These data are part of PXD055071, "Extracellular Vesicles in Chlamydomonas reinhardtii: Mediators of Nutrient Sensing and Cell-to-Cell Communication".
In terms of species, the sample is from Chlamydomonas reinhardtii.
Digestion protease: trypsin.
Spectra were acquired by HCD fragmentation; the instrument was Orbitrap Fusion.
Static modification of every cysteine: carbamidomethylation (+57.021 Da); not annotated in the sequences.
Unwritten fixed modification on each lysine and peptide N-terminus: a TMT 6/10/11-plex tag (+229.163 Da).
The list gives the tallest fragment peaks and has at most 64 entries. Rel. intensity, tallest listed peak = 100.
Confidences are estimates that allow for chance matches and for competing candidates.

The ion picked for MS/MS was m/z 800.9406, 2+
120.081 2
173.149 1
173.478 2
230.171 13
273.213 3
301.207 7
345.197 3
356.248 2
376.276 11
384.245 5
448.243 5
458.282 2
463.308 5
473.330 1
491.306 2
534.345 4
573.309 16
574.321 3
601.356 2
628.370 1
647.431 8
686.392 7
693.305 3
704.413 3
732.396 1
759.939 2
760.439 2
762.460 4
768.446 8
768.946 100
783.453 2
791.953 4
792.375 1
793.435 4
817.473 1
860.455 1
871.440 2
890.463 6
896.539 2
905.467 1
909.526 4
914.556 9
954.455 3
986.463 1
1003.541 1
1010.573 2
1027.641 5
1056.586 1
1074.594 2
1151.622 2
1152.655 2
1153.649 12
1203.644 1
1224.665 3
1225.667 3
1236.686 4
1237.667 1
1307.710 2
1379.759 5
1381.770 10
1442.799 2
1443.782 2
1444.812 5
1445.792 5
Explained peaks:
376.276  y1
463.308  y2
534.345  y3
647.431  y4
762.460  y5
909.526  y6
1056.586  y7
1153.649  y8
301.207  b1
448.243  b2
954.455  b6
1236.686  y9-CH4SO
384.245  b2-CH4SO
628.370  b4-CH4SO
890.463  b6-CH4SO
1003.541  b7-CH4SO
273.213  a1
768.946  prec-CH4SO(2+)
120.081  F immonium
230.171  intact tag
Putative IDs:
  AM(ox)PFFDLASK [90%]
Formula: C69[13C]8H119N13[15N]2O19S
Calculated monoisotopic mass: 1599.8736 Da
Backbone bonds with an ion: 9 of 9
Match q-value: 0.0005
Precursor neutral mass: 1599.867 Da
Order taken from the database: none
Probable second peptide in the scan: DLDLPINVDK, charge 2, m/z 800.47; its peaks: b2 458.282, y2 491.306, b3 573.309, b4 686.392, y4 704.413, y6 914.556, b7 1010.573, y7 1027.641, b9 1224.665